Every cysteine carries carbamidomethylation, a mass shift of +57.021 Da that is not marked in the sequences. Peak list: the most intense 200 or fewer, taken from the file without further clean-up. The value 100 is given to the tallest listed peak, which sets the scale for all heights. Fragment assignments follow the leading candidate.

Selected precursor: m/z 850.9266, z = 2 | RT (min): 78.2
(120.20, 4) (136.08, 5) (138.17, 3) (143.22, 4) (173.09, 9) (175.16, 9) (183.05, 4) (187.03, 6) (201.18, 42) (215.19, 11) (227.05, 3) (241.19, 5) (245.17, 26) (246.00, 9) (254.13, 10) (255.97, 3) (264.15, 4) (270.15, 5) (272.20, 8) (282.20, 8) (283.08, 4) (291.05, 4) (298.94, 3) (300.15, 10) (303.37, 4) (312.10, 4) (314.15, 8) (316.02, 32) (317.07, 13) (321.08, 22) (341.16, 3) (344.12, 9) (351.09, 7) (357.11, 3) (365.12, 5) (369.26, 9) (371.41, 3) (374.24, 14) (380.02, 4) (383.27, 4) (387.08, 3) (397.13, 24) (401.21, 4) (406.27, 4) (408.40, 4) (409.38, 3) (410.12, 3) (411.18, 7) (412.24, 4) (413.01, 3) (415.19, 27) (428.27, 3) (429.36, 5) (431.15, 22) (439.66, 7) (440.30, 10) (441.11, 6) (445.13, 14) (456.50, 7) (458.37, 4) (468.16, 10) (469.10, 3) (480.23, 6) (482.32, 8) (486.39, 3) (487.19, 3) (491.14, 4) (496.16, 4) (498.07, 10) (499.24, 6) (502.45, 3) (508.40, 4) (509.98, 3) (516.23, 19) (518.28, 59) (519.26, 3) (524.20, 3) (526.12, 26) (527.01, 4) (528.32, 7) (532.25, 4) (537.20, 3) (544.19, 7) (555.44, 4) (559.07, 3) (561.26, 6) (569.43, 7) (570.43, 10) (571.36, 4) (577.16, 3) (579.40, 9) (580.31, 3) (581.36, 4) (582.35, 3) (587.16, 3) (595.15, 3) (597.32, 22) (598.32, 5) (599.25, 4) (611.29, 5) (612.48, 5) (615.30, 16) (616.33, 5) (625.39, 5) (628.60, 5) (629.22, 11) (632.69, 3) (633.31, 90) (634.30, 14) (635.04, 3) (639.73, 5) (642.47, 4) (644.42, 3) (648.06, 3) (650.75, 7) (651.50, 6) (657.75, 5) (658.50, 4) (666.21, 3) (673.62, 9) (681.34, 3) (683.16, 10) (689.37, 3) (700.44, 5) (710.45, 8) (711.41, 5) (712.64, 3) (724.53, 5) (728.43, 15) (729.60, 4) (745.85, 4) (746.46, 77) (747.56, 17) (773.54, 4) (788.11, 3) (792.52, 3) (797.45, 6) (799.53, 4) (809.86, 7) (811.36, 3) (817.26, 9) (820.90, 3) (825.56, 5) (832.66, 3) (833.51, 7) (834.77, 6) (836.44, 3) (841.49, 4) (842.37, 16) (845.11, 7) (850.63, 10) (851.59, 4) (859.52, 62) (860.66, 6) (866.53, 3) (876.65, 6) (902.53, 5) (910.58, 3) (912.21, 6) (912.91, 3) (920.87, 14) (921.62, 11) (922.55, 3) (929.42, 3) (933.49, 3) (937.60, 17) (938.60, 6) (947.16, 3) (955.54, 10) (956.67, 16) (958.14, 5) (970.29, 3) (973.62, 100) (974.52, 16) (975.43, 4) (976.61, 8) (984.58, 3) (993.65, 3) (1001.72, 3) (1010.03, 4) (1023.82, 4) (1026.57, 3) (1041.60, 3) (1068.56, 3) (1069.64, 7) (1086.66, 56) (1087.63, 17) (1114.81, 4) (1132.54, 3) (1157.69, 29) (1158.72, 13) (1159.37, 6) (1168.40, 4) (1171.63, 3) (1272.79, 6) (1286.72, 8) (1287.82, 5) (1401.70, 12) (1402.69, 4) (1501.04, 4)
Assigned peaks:
175.16 → y1
374.24 → y3
431.15 → y4
518.28 → y5
633.31 → y6
746.46 → y7
859.52 → y8
973.62 → y9
1086.66 → y10
1157.69 → y11
579.40 → y11^2
1286.72 → y12
1401.70 → y13
201.18 → b2
300.15 → b3
415.19 → b4
615.30 → b6
728.43 → b7
955.54 → b9
841.49 → y8-H2O
1069.64 → y10-NH3
282.20 → b3-H2O
397.13 → b4-H2O
597.32 → b6-H2O
710.45 → b7-H2O
937.60 → b9-H2O
173.09 → a2
272.20 → a3
516.23 → a5
700.44 → a7
519.26 → y5+i
598.32 → b6-H2O+i
634.30 → y6+i
729.60 → b7+i
747.56 → y7+i
860.66 → y8+i
938.60 → b9-H2O+i
974.52 → y9+i
1087.63 → y10+i
1158.72 → y11+i
1287.82 → y12+i
1402.69 → y13+i
Rank 1: EAVDEALNLLDSGQAR
How sure: 0.99
Could also be: none in contention
Formula: C70H117N21O28; Theoretical neutral mass: 1699.8377 Da; Precursor mass error: +0.6 ppm; Protein match: 2,3,4,5-tetrahydropyridine-2,6-dicarboxylate N-succinyltransferase (dapD, A9W317); Taxon: Methylorubrum extorquens; Observed mass: 1699.839 Da; Order not shown by the fragments: E1-A2, Q14-A15

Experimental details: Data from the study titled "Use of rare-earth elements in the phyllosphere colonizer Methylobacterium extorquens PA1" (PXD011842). Sample source (organism): Methylorubrum extorquens PA1. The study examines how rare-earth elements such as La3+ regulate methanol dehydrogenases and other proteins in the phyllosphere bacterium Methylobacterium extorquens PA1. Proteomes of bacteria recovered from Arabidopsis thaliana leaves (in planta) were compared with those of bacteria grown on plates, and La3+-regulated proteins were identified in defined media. Sample conditions: strain: PA1; material: bacterial cells; setting: in planta (Arabidopsis thaliana phyllosphere). Proteolysis was carried out with trypsin. Which instrument and fragmentation? Orbitrap Fusion and HCD. Expect fragment mass errors of up to 0.5 m/z.